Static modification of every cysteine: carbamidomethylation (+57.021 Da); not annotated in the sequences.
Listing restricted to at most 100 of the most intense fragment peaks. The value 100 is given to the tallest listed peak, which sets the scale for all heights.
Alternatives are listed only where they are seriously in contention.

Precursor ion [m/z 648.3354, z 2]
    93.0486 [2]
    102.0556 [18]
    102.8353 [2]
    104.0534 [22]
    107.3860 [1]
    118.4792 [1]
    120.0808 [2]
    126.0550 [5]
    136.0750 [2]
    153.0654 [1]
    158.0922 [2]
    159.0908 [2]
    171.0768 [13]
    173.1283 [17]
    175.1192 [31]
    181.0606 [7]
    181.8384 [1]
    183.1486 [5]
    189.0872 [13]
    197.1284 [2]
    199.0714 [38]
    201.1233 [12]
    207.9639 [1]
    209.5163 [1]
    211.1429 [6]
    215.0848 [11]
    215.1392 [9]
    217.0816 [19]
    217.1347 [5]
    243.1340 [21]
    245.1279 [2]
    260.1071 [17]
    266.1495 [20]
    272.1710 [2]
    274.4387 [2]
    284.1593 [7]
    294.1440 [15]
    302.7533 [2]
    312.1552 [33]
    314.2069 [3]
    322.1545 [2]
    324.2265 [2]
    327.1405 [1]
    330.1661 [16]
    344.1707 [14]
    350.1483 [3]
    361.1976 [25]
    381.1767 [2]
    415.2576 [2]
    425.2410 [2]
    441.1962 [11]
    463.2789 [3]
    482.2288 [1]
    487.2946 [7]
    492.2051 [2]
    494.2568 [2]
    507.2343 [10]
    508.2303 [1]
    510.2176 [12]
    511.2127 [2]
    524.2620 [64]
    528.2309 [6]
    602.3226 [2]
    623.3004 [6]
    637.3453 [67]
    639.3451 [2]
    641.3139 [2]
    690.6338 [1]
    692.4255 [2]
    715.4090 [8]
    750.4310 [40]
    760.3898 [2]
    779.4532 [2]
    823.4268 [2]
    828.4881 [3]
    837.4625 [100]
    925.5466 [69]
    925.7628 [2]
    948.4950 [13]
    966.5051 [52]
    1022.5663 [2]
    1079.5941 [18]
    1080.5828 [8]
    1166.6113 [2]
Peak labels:
175.1192 → y1
361.1976 → y2
524.2620 → y3
637.3453 → y4
750.4310 → y5
837.4625 → y6
966.5051 → y7
1079.5941 → y8
1166.6113 → y9
217.0816 → b2
330.1661 → b3
158.0922 → y1-NH3
344.1707 → y2-NH3
507.2343 → y3-NH3
948.4950 → y7-H2O
199.0714 → b2-H2O
312.1552 → b3-H2O
441.1962 → b4-H2O
528.2309 → b5-H2O
641.3139 → b6-H2O
102.0556 → a1
189.0872 → a2
173.1283 → SL-CO internal
201.1233 → SL internal
215.1392 → LE-CO internal
243.1340 → LE internal
314.2069 → SLI internal
322.1545 → YW-CO internal
350.1483 → YW internal
136.0750 → Y immonium
159.0908 → W immonium
Match: ESLESLIYWR
Confidence: 0.99
Not ruled out: nothing close
Modifications: none
Precursor error: +0.4 ppm
Share of listed intensity explained: 69%
Bonds covered: 9 of 9
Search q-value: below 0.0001
From protein: Reticulon-like protein (Rtnl1-RD, C6TP45)
Protein's organism: Drosophila melanogaster
Precursor neutral mass: 1294.656 Da
Residues the ladder does not order: none

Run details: Biological source: Drosophila melanogaster. Sample conditions: material: flight muscle. Digestion: trypsin. Spectra were recorded on Q Exactive HF using HCD fragmentation.